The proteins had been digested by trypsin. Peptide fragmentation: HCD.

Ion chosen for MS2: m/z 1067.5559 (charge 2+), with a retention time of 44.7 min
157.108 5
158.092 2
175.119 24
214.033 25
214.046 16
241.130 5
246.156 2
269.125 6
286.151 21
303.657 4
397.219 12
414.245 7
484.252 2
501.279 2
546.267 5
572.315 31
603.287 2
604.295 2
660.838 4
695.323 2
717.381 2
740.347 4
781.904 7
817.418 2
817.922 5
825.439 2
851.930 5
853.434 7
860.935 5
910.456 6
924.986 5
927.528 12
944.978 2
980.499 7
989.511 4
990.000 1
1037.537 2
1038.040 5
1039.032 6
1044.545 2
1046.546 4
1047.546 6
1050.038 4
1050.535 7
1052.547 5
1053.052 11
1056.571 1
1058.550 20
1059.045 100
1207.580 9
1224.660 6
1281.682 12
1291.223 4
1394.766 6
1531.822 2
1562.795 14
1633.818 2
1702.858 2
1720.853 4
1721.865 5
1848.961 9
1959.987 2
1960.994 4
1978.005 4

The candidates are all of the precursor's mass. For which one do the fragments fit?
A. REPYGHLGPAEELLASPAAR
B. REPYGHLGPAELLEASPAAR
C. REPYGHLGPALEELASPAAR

Option B: REPYGHLGPAELLEASPAAR. Matched fragment ions of the b and y series: 32 for A, 34 for B and 30 for C.

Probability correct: 99%
Annotation: 157.108 -> y1-H2O; 158.092 -> y1-NH3; 175.119 -> y1; 246.156 -> y2; 269.125 -> b2-NH3; 286.151 -> b2; 397.219 -> y4-NH3; 414.245 -> y4; 484.252 -> y5-NH3; 501.279 -> y5; 546.267 -> b4; 572.315 -> y6; 603.287 -> b5; 604.295 -> b11++; 660.838 -> b12++; 717.381 -> b13++; 740.347 -> b6; 781.904 -> b14++; 817.418 -> b15++; 817.922 -> b15++ isotope; 825.439 -> a7; 851.930 -> b16-H2O++; 853.434 -> b7; 860.935 -> b16++; 910.456 -> b8; 924.986 -> y18++; 927.528 -> y9; 944.978 -> b18++; 980.499 -> b19++; 989.511 -> y19++; 1056.571 -> y10; 1058.550 -> prec-H2O++; 1059.045 -> prec-NH3++; 1207.580 -> b11; 1224.660 -> y12; 1281.682 -> y13; 1394.766 -> y14; 1531.822 -> y15; 1562.795 -> b14; 1633.818 -> b15; 1702.858 -> b16-H2O; 1720.853 -> b16; 1721.865 -> b16 isotope; 1848.961 -> y18; 1959.987 -> b19; 1960.994 -> y19-NH3; 1978.005 -> y19